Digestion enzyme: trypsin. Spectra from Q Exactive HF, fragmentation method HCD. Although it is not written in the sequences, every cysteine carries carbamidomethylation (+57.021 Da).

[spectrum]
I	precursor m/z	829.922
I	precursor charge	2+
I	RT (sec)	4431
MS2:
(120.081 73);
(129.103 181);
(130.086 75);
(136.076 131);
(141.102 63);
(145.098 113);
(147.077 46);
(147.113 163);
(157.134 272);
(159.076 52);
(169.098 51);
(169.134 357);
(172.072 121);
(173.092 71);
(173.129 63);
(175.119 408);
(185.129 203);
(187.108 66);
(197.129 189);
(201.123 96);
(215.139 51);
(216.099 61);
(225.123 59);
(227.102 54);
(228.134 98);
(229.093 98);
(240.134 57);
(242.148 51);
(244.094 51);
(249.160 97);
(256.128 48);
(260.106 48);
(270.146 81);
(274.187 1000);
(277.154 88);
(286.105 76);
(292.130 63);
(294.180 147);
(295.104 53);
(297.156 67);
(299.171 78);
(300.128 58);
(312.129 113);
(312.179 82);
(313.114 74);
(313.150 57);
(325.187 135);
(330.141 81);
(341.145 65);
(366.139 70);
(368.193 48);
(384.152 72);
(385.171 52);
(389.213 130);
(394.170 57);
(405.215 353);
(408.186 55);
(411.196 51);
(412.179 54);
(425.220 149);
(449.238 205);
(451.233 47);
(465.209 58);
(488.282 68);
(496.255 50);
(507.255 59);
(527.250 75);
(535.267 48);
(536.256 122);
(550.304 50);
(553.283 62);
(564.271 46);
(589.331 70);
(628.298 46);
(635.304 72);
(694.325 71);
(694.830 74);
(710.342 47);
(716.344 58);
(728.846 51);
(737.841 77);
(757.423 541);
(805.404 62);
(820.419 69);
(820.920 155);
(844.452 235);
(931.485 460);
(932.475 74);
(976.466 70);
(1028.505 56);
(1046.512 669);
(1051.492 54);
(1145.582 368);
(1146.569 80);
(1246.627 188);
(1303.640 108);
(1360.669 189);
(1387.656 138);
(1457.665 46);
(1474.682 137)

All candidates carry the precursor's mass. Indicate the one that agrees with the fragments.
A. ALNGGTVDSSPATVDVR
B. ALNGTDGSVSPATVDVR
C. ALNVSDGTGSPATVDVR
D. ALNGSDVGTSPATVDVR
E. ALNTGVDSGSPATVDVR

ALNGGTVDSSPATVDVR, choice A.

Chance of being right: 0.99
Fragment assignments:
- y2, 274.187
- y10, 1046.512
- y7, 757.423
- y9, 931.485
- y1, 175.119
- y11, 1145.582
- a2, 157.134
- y8, 844.452
- b2, 185.129
- y14, 1360.669
- y12, 1246.627
- parent-H2O^2, 820.920
- y3, 389.213
- int NG, 172.072
- int AT-CO, 145.098
- y13, 1303.640
- int NGG, 229.093
- int LN, 228.134
- int TV, 201.123
- int NGGT, 330.141
- int PAT, 270.146
- b3, 299.171
- int AT, 173.092
- y5, 589.331
- y4, 488.282
- int TV-CO, 173.129
- int PA-CO, 141.102
- int GGT, 216.099
- y10-H2O, 1028.505
- int GT, 159.076
- int PA, 169.098
- b6-H2O, 496.255
- int SPA, 256.128
- b8-H2O, 710.342